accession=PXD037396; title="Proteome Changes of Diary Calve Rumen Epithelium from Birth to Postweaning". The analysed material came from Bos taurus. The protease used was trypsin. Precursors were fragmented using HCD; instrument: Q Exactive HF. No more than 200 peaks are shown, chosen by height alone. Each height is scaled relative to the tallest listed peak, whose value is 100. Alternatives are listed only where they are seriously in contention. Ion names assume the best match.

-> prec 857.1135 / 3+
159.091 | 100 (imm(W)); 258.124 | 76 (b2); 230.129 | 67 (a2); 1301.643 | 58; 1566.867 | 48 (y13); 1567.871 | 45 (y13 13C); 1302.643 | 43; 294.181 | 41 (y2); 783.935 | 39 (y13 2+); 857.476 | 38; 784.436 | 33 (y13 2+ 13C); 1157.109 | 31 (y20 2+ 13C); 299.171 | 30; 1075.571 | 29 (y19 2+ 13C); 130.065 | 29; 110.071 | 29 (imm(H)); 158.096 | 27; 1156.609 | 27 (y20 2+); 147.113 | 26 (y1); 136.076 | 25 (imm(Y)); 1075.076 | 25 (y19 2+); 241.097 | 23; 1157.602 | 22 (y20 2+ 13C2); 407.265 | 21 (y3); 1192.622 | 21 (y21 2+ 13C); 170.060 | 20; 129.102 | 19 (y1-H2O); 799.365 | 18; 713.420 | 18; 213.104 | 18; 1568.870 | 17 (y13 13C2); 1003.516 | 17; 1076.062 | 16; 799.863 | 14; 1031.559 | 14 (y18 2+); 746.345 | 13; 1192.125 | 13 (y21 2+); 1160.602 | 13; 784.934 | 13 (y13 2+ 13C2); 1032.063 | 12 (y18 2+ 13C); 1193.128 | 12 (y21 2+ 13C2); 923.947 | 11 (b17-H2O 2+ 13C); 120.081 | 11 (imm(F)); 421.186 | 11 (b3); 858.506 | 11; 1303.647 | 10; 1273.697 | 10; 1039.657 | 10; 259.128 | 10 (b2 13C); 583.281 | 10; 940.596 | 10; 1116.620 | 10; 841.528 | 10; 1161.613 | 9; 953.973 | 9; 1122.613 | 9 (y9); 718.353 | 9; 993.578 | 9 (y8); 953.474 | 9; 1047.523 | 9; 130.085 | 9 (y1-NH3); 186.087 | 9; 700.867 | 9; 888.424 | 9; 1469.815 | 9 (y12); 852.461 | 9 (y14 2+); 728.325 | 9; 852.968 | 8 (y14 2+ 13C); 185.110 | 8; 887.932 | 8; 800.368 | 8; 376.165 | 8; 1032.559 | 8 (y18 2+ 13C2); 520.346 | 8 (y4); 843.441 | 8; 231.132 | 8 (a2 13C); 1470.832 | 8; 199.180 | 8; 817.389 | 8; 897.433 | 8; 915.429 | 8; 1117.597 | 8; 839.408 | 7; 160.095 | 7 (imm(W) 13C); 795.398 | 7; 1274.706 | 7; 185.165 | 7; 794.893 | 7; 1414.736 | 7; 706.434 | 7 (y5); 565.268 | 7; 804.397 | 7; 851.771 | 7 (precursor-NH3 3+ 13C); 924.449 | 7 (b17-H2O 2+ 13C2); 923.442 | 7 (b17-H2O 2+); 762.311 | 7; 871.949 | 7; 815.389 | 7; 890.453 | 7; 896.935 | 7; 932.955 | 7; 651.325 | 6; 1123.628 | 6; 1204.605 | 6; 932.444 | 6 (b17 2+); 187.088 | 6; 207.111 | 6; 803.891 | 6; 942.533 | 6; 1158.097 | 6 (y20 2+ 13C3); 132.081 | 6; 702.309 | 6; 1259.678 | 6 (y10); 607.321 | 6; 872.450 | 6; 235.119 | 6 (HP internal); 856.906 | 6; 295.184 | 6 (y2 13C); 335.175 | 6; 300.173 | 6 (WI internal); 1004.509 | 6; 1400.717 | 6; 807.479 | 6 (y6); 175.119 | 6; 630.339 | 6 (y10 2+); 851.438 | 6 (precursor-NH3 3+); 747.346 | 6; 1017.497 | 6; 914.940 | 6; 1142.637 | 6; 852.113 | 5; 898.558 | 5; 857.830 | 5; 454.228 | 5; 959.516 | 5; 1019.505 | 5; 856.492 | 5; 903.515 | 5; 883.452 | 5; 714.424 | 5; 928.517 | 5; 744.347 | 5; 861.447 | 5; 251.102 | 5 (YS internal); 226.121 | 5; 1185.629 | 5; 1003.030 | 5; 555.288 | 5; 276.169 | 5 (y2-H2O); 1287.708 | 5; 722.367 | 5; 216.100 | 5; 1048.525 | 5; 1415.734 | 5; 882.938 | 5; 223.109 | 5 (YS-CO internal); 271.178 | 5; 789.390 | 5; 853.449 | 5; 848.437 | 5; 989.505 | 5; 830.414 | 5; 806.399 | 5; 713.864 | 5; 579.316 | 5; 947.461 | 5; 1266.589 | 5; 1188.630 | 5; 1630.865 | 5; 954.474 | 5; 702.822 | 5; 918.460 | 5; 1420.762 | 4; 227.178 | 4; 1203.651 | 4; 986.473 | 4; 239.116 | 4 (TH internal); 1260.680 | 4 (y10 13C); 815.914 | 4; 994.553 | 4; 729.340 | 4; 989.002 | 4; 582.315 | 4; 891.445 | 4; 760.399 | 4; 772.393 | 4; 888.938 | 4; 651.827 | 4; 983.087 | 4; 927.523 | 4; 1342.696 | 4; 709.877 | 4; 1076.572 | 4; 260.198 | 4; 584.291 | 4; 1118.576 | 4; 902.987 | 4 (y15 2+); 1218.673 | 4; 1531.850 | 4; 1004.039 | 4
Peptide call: WAYSGSLTHPPLHESVTWIIFK - near certain, 99%
Modifications: none | Formula: C124H177N29O31 | Precursor mass error: +0.8 ppm | Matched intensity: 47% | Bond coverage: 17 of 21 | Termini: one end was not made by the enzyme | Order taken from the database: G5-L7, P11-L12, S15-V16